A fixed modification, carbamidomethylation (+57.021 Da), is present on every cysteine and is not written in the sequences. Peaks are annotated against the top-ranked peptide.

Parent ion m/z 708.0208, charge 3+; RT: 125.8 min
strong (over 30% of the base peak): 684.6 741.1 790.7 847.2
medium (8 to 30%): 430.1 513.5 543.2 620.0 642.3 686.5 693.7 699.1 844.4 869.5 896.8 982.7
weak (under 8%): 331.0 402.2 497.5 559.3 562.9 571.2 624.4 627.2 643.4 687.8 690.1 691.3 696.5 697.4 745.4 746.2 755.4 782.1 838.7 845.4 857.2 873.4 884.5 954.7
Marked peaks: 331.0 -> b3, 430.1 -> b4, 513.5 -> y8^2+, 543.2 -> b5, 559.3 -> y5, 562.9 -> y9^2+, 620.0 -> y10^2+, 627.2 -> b11^2+, 642.3 -> b6, 643.4 -> b6 M+1, 684.6 -> y11^2+, 741.1 -> y12^2+, 755.4 -> b7, 790.7 -> y13^2+, 847.2 -> y14^2+, 869.5 -> y7, 884.5 -> b8, 896.8 -> y15^2+, 982.7 -> y17^2+
Leading candidate: (carb)-DGDVLVLENVRFYPGEEK (confidence 0.85)
Calculated monoisotopic mass: 2121.0378 Da; Precursor mass error: +1.3 ppm; Residues whose order the peaks leave open: G2-D3, F12-Y13, P14-K18

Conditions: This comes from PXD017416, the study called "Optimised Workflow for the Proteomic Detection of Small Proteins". The sample was taken from Bacillus subtilis subsp. subtilis str. 168. The sample: strain: 168 trp+; material: cells; extract: Lys-C digest; method: LTQ Orbitrap Elite, CID. The spectra were recorded with CID fragmentation. The fragment scans are low resolution (about ±0.5 m/z).